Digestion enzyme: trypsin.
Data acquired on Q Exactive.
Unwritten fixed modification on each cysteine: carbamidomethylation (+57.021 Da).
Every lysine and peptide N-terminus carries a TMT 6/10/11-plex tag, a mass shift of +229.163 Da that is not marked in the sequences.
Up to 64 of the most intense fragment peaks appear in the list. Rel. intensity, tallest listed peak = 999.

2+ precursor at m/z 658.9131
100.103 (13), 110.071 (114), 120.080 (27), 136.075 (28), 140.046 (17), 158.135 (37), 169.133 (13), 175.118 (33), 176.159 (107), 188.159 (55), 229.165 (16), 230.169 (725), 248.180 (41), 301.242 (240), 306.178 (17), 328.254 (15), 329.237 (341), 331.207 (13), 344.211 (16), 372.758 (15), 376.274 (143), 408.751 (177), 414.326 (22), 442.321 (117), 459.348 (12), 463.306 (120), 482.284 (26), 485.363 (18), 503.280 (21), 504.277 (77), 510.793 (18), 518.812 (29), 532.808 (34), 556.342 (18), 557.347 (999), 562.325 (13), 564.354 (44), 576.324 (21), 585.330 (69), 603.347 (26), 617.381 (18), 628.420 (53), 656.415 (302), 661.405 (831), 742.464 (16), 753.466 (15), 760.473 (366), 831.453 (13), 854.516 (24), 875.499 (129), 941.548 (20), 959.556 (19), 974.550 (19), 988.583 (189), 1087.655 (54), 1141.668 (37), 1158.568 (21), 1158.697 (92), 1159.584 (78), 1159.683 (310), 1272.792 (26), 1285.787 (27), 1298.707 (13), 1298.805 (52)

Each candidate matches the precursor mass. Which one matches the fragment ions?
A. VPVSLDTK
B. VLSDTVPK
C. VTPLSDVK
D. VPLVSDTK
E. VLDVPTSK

E, peptide VLDVPTSK.

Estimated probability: 0.99
Identified fragments: y1 at 376.274; y2 at 463.306; y3 at 564.354; y4 at 661.405; y4^2 at 331.207; y5 at 760.473; y6 at 875.499; y7 at 988.583; b1 at 329.237; b2 at 442.321; b3 at 557.347; b4 at 656.415; b5 at 753.466; b6 at 854.516; b7 at 941.548; y5-H2O at 742.464; a1 at 301.242; a2 at 414.326; a4 at 628.420; intact tag at 230.169